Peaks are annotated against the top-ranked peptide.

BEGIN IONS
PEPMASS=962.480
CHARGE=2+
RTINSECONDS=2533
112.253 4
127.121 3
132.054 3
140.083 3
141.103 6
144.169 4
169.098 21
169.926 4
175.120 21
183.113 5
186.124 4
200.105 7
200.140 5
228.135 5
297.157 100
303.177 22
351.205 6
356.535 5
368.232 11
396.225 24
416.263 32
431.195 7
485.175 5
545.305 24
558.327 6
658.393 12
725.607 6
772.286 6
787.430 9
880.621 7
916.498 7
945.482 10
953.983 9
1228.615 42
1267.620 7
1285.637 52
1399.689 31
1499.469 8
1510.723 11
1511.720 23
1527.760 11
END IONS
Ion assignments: y1 at 175.120; y2 at 303.177; y3 at 416.263; y4 at 545.305; y5 at 658.393; y6 at 787.430; y10 at 1228.615; y11 at 1285.637; y12 at 1399.689; y13 at 1527.760; b2 at 169.098; b3 at 297.157; b4 at 396.225; y11-H2O at 1267.620; y13-NH3 at 1510.723; a2 at 141.103; a4 at 368.232; internal AQ at 200.105; internal QV-CO at 200.140; internal QV at 228.135; y13-NH3 iso1 at 1511.720
Rank 1: PAQVQNGPSQEELEIQR isolated at M+1
Confidence: 0.80
Also possible: PAQVQ(deam)NGPSQEELEIQR (confidence 0.05)
Deamidation and a 13C precursor both add about 1 Da.
Protein: Protein enabled homolog (ENAH, Q8N8S7)
Protein's organism: Homo sapiens

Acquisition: Sample from Homo sapiens. Fragmentation was done with HCD.